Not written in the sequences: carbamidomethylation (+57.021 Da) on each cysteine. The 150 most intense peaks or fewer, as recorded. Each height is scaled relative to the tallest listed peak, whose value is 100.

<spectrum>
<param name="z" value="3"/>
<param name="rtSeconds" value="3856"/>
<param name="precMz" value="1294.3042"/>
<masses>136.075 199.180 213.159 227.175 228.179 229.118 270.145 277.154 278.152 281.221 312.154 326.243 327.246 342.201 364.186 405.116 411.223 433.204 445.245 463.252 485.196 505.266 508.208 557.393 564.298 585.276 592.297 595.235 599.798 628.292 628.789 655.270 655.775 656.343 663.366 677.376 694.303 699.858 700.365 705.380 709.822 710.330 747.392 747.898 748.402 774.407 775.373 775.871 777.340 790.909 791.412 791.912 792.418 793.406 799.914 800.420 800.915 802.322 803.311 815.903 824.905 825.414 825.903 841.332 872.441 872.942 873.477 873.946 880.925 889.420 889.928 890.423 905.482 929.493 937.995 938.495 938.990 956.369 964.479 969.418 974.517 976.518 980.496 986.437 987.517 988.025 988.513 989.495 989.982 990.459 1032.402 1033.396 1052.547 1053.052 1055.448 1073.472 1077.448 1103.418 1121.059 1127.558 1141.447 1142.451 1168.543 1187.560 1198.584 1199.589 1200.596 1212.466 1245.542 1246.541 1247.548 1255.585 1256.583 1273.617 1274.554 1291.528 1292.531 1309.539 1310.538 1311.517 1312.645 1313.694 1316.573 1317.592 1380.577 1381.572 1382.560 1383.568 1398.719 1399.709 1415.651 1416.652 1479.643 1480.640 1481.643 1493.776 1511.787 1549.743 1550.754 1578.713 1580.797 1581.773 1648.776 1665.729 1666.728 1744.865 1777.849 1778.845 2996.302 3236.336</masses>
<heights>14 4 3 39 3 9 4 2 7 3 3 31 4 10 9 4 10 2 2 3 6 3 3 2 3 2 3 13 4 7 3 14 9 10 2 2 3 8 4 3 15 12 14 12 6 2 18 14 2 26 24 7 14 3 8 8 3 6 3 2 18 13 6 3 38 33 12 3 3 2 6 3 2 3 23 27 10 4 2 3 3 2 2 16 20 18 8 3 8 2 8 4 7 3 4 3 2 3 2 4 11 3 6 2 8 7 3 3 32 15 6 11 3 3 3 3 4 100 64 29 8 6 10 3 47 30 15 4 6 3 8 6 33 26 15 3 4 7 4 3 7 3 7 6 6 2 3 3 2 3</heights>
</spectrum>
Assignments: 278.152 (y2), 508.208 (y4), 595.235 (y5), 694.303 (y6), 841.332 (y7), 956.369 (y8), 1141.447 (y10), 1212.466 (y11), 1309.539 (y12), 655.270 (y12^2+), 1380.577 (y13), 1479.643 (y14), 1578.713 (y15), 1665.729 (y16), 889.928 (y17^2+), 227.175 (b2), 326.243 (b3), 1127.558 (b11), 1198.584 (b12), 1398.719 (b14), 1511.787 (b15), 777.340 (y7-64), 1077.448 (y10-64), 1245.542 (y12-64), 1291.528 (y12-18), 1292.531 (y12-17), 1316.573 (y13-64), 1415.651 (y14-64), 880.925 (y17-18^2+), 793.406 (b8-17), 980.496 (b10-18), 1493.776 (b15-18), 1580.797 (b16-18), 1581.773 (b16-17), 1744.865 (b17-17), 199.180 (a2), 213.159 (internal LV), 229.118 (internal VE), 277.154 (internal YL), 342.201 (internal LVE), 364.186 (internal LSY), 463.252 (internal SYLV), 485.196 (internal PGNTD), 505.266 (internal YLVE), 136.075 (imm(Y)), 228.179 (b2 13C), 327.246 (b3 13C), 655.775 (y12^2+ 13C), 890.423 (y17^2+ 13C), 1142.451 (y10 13C), 1199.589 (b12 13C), 1200.596 (b12 13C2), 1246.541 (y12-64 13C), 1247.548 (y12-64 13C2), 1310.538 (y12 13C), 1381.572 (y13 13C), 1416.652 (y14-64 13C), 1480.640 (y14 13C), 1481.643 (y14 13C2), 1666.728 (y16 13C)
Sequences that fit:
1. ILVPGNTDSTEALSLSYLVELSVVAPAGQDM(+15.99)VSDDMK (prob. 99%)
Molecular formula: C167H274N40O61S2 | Calculated mass: 3879.9010 Da | Precursor error: -2.6 ppm | Matched intensity: 49% | Backbone bonds with an ion: 20 of 36 | Protein's organism: Homo sapiens | Neutral mass: 3879.891 Da | Stretches of unproven order: P4-E11, L13-S14, S16-E20, G28-Q29, M36-K37

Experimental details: The biological source of the sample is Homo sapiens. Peptides were generated by digestion with trypsin. The method of fragmentation was HCD.